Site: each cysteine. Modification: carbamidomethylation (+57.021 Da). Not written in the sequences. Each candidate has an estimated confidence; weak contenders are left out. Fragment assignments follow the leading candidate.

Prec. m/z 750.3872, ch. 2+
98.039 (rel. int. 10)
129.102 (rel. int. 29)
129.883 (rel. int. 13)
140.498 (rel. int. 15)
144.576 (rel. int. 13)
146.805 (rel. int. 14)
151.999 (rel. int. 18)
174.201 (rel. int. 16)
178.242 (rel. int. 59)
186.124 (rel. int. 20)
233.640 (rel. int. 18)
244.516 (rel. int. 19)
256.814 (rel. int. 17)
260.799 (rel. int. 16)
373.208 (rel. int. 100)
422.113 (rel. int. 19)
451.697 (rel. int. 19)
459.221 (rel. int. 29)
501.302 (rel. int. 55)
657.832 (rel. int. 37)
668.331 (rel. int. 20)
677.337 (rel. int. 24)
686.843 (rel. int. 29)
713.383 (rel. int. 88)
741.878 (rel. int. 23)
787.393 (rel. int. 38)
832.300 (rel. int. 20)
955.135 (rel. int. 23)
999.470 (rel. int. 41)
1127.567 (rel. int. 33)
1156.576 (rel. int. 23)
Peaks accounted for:
ion	m/z
y3	373.208
y4	501.302
y6	713.383
y10	1156.576
y12^2+	657.832
b2	186.124
b5	459.221
b8	787.393
b10	999.470
b11	1127.567
b13^2+	677.337
y1-18	129.102
b13-18^2+	668.331
precursor-17^2+	741.878
Shortlist:
1. GKGTDEAKPDKPEK, probability 0.99
Monoisotopic mass: 1498.7627 Da | Share of listed intensity explained: 62% | Bonds covered: 7 of 13 | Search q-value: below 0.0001 | Measured neutral mass: 1498.760 Da | Stretches of unproven order: G1-K2, G3-T4, E6-K8, P9-D10, P12-E13

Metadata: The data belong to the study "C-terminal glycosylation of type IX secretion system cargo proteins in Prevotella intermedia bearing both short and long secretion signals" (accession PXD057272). The sample is from Prevotella intermedia ATCC 25611 = DSM 20706. Sample conditions: strain: ATCC 25611; medium: brain-heart infusion and tryptic soy broth with hemin, vitamin K and cysteine; time: 24 h growth. The peptides come from proteins digested with trypsin. The peptides were measured on Orbitrap Fusion Lumos.